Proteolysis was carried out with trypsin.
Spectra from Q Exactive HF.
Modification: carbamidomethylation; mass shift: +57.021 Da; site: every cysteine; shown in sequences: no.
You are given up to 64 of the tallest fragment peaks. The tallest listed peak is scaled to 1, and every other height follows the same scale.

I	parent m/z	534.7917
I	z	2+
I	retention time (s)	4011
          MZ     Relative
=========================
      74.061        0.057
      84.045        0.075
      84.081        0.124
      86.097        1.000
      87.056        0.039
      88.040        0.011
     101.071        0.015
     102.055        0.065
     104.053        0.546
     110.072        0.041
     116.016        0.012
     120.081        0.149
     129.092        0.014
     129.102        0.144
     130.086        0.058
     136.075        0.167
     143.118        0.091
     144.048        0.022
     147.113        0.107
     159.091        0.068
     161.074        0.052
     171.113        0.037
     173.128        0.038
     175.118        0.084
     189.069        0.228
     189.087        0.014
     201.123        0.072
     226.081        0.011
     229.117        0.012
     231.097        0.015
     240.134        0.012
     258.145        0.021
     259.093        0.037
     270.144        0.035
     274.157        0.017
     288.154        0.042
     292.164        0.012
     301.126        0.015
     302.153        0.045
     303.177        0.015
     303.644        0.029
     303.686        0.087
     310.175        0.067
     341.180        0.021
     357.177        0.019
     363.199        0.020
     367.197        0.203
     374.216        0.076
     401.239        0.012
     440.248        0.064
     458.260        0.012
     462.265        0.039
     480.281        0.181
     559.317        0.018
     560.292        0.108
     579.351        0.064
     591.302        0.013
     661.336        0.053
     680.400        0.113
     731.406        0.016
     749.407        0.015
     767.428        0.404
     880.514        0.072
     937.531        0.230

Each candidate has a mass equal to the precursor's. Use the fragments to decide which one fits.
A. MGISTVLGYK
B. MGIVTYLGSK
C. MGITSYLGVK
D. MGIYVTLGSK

A: MGISTVLGYK.

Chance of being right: 99%
Peak identities:
147.11	y1 +K
310.18	y2 +Y
367.20	y3 +G
480.28	y4 +L
579.35	y5 +V
680.40	y6 +T
767.43	y7 +S
880.51	y8 +I
937.53	y9 +G
189.07	b2 +MG
302.15	b3 +I
129.10	y1-H2O
130.09	y1-NH3
292.16	y2-H2O
161.07	a2
274.16	a3
143.12	GI-CO internal
171.11	GI internal
173.13	IS-CO internal
189.09	ST internal
201.12	IS internal
240.13	GIS-H2O internal
258.15	GIS internal
270.14	STV-H2O internal
288.15	STV internal
401.24	ISTV internal
74.06	imm T
84.08	imm K-NH3
86.10	imm L/I
104.05	imm M
136.08	imm Y